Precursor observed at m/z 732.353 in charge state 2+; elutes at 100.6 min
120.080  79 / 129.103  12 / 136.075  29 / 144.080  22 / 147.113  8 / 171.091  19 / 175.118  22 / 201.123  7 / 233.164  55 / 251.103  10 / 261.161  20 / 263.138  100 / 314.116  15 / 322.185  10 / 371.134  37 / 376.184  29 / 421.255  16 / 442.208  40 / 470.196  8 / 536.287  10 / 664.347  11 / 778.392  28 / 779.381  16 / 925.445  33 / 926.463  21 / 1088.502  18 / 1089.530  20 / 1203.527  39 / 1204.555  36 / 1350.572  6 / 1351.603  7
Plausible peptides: {"LFDYFNQDVFR": 0.99}
Intensity explained: 51%; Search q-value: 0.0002; Source protein: Inositol polyphosphate-5-phosphatase A (Inpp5a, D3ZZX1); Residues: 285-295; Observed mass: 1462.691 Da
Peak annotations:
120.080  79 immonium F / 129.103  12 none / 136.075  29 immonium Y / 144.080  22 none / 147.113  8 none / 171.091  19 none / 175.118  22 y1 / 201.123  7 none / 233.164  55 a2 / 251.103  10 none / 261.161  20 b2 / 263.138  100 none / 314.116  15 none / 322.185  10 y2 / 371.134  37 none / 376.184  29 b3 / 421.255  16 y3 / 442.208  40 none / 470.196  8 none / 536.287  10 y4 / 664.347  11 y5 / 778.392  28 y6 / 779.381  16 none / 925.445  33 y7 / 926.463  21 none / 1088.502  18 y8 / 1089.530  20 none / 1203.527  39 y9 / 1204.555  36 none / 1350.572  6 none / 1351.603  7 none

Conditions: Species of origin: Rattus norvegicus. Recorded for this sample: material: neonatal cardiomyocyte and sympathetic neuron co-culture cells; treatment: co-culture with sympathetic stellate neurons. Enzyme used for proteolysis: trypsin. MS instrument: Q Exactive.